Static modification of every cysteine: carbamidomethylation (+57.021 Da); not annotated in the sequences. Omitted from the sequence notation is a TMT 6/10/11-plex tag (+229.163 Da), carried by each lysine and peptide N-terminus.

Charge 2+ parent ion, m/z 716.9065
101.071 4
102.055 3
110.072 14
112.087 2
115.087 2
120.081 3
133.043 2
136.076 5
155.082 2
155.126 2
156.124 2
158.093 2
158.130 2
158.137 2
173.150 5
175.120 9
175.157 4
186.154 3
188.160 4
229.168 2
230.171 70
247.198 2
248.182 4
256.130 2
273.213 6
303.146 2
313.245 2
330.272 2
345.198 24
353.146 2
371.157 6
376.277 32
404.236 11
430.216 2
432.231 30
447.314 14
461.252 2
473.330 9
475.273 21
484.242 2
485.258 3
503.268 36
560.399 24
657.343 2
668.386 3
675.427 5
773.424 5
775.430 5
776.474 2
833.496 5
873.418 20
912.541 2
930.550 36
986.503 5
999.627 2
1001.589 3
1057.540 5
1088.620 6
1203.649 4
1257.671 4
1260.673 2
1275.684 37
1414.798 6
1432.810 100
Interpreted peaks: 376.277 y1 +K; 447.314 y2 +A; 560.399 y3 +L; 675.427 y4 +D; 776.474 y5 +T; 833.496 y6 +G; 930.550 y7 +P; 1001.589 y8 +A; 1088.620 y9 +S; 345.198 b1 +D; 432.231 b2 +S; 503.268 b3 +A; 657.343 b5 +PG; 873.418 b7 +TD; 986.503 b8 +L; 1057.540 b9 +A; 912.541 y7-H2O; 485.258 b3-H2O; 404.236 a2; 475.273 a3; 1432.810 precursor; 155.082 int. PG; 256.130 int. SAP; 371.157 int. PGTD; 484.242 int. PGTDL; 230.171 whole tag
Peptide call: DSAPGTDLAK
Reliability: 99%
Other possibilities: n/a
Error: +0.7 ppm
Intensity explained: 73%
Cleavages seen: 9 of 9
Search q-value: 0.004
Organism: Homo sapiens
Cleavage: one end was not made by the enzyme
Residues the ladder does not order: none

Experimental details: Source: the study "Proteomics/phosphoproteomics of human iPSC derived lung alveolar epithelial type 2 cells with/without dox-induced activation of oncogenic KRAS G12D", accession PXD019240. The biological source of the sample is Homo sapiens. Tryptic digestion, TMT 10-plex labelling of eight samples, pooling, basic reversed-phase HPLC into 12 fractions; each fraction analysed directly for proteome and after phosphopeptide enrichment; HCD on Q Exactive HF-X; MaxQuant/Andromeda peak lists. The sample: strain: iPSC line with NKX2-1 GFP and SFTPC tdTomato reporters; material: iPSC-derived alveolar epithelial type 2 cells; genotype: doxycycline-inducible KRAS G12D in AAVS1; extract: whole proteome; tmt mix: doxycycline vs vehicle. Protease used: trypsin. The spectra were recorded on Q Exactive HF-X. Processing: isotope clusters collapsed and converted to charge 1; other peaks left as measured.